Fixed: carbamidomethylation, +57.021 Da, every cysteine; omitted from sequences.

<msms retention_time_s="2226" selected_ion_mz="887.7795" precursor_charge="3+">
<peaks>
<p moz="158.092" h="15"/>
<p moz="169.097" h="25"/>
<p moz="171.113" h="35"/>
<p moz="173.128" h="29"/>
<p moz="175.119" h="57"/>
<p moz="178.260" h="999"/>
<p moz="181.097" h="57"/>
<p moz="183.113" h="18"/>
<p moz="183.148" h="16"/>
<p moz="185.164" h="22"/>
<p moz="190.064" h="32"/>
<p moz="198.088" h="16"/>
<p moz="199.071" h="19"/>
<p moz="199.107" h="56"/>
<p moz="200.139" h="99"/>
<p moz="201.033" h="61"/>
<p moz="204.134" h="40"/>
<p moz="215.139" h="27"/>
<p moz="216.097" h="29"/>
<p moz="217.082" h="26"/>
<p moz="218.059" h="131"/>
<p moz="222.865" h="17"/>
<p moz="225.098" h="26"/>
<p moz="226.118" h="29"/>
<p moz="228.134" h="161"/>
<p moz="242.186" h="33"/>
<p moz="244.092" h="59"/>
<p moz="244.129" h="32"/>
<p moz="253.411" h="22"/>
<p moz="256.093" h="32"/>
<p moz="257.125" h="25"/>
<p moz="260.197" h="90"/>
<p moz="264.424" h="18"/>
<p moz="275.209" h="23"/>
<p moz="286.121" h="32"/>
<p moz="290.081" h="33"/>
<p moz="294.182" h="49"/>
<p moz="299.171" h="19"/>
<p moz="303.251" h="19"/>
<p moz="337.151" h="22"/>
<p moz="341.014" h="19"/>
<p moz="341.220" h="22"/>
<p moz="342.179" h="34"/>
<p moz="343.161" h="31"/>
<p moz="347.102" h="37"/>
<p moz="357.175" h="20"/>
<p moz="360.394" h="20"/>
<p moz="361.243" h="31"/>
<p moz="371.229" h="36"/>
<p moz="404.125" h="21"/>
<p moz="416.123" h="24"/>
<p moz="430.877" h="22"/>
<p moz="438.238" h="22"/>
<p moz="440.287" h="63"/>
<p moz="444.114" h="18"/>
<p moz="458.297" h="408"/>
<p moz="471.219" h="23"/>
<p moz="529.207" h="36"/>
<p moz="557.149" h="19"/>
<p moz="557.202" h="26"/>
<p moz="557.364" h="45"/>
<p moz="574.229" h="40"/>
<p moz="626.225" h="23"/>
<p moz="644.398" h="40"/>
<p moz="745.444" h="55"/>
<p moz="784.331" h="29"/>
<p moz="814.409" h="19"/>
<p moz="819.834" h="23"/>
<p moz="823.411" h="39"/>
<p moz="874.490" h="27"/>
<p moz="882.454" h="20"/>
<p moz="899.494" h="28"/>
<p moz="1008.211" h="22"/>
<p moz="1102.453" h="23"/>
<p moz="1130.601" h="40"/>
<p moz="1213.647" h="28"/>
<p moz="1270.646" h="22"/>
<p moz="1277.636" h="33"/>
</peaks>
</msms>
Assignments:
260.20  y2+
361.24  y3+
458.30  y4+
557.36  y5+
644.40  y6+
745.44  y7+
874.49  y8+
1130.60  y10+
1277.64  y11+
218.06  b2+
347.10  b3+
574.23  b5+
242.19  y2-H2O+
440.29  y4-H2O+
1213.65  y11-CH4SO+
444.11  b4-NH3+
557.20  b5-NH3+
784.33  b7-NH3+
190.06  a2+
341.22  int(LNI)
342.18  int(NLN)
343.16  int(VQD)
357.18  int(ENL)
404.13  int(CEN)
471.22  int(ENLN)
Candidates:
1. GCENLNIVQDKIM(ox)QQETSVPTLK (prob. 0.99)
Molecular formula: C111H189N31O40S2; Error: +0.6 ppm; Precursor neutral mass: 2660.317 Da; Residues the ladder does not order: G1-C2, N4-L5, N6-I12, L22-K23

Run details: The sample was sourced from Homo sapiens. Experimental condition: strain: HEK293T expressing RUNX1-Clu-Myc; genotype: overexpression of RUNX1-Clu-Myc; treatment: MG132 then Lanatoside C; dose: MG132 5 µM; time: MG132 1 h, then Lanatoside C 6 h. Digestion: trypsin. Mass spectrometer: Orbitrap Fusion Lumos. Fragmentation method: HCD.